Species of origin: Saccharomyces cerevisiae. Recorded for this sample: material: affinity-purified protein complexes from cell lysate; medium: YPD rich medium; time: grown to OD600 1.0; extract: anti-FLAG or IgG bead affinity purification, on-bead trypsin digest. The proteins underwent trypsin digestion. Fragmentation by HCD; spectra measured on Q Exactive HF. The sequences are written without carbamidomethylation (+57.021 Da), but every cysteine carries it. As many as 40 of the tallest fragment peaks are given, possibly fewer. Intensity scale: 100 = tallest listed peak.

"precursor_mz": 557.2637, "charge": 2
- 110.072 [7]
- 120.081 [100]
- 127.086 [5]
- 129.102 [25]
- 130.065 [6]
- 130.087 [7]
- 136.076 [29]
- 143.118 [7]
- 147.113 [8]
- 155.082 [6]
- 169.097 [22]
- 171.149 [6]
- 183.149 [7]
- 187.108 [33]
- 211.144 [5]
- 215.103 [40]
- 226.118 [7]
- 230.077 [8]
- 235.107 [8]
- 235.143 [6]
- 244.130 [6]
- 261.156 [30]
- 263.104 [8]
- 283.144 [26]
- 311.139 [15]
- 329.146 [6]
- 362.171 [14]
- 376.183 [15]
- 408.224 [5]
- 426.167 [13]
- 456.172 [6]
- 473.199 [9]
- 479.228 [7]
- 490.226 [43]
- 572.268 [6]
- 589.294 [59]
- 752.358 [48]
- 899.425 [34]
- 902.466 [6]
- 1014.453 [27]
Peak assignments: {"147.113": "y1 +K", "261.156": "y2 +N", "376.183": "y3 +D", "490.226": "y4 +N", "589.294": "y5 +V", "752.358": "y6 +Y", "899.425": "y7 +F", "1014.453": "y8 +D", "215.103": "b2 +VD", "362.171": "b3 +F", "129.102": "y1-18", "130.087": "y1-17", "244.130": "y2-17", "473.199": "y4-17", "572.268": "y5-17", "187.108": "a2", "230.077": "internal ND", "235.107": "internal DF-28", "263.104": "internal DF", "283.144": "internal FY-28", "311.139": "internal FY", "329.146": "internal VND", "426.167": "internal DFY", "120.081": "Imm-F", "136.076": "Imm-Y"}
Call: VDFYVNDNK
How sure: very high
Next best: nothing close
Formula: C50H72N12O17
Calculated monoisotopic mass: 1112.5138 Da
Intensity explained: 85%
Bond coverage: 8 of 8
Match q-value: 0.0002
Neutral mass: 1112.513 Da
Residues whose order the peaks leave open: none